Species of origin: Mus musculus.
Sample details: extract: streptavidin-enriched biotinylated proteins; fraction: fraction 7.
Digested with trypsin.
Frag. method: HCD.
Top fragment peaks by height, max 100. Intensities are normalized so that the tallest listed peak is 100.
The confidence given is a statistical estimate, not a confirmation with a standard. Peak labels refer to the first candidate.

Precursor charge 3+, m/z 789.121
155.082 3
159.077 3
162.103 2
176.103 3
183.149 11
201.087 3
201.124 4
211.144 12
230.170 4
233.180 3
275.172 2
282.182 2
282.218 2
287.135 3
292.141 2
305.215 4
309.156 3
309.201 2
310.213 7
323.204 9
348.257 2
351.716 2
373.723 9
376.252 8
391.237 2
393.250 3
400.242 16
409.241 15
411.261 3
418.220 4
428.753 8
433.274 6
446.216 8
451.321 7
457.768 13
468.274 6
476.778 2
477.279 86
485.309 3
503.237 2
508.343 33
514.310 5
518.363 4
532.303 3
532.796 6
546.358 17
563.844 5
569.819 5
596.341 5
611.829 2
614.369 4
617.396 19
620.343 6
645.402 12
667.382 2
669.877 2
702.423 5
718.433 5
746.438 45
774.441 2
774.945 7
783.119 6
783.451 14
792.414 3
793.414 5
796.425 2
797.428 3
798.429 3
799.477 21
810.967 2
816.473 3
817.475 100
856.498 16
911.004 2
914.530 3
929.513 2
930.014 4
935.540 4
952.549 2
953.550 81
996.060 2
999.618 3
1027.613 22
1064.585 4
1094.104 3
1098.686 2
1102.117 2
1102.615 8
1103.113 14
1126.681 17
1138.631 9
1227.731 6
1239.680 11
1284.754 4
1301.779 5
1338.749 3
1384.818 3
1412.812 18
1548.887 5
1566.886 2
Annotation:
int(PG): 155.082
int(TG): 159.077
int(PL-CO): 183.149
int(AE): 201.087
int(VT): 201.124
int(PL): 211.144
int(APL): 282.182
int(TGQ): 287.135
int(PGH): 292.141
whole tag: 305.215
int(PGPG): 309.156
int(PLV): 310.213
y3++: 323.204
a1: 348.257
y4++: 351.716
b1: 376.252
y5++: 400.242
int(PLVT): 411.261
y6++: 428.753
b2: 433.274
int(PGPGH): 446.216
y1: 451.321
y7++: 477.279
int(PGPGHG): 503.237
y2: 508.343
a3: 518.363
y8-NH3++: 532.796
b3: 546.358
y9++: 569.819
int(PLVTGQ): 596.341
y10-NH3++: 611.829
b4: 617.396
y10++: 620.343
y3: 645.402
y11++: 669.877
y4: 702.423
b5: 746.438
y13++: 774.945
precursor-H2O+++: 783.119
precursor-NH3+++: 783.451
y5: 799.477
b6: 817.475
y6: 856.498
b7: 914.530
b17++: 929.513
b17++ isotope: 930.014
y7: 953.550
a8: 999.618
b8: 1027.613
y8-NH3: 1064.585
a9: 1098.686
b9: 1126.681
y9: 1138.631
b10: 1227.731
y10: 1239.680
b11: 1284.754
y11: 1338.749
a12: 1384.818
b12: 1412.812
y13: 1548.887
b14: 1566.886
Candidate sequences:
* (+304.21)-AGLAEAPLVTGQPGPGHGK(+304.21): secure
Chemical formula: C93[13C]14H175N25[15N]4O30; Share of listed intensity explained: 82%; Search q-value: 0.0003; From protein: Phosphatidylinositol 4-phosphate 5-kinase type-1 gamma (Pip5k1c, O70161); Observed mass: 2364.341 Da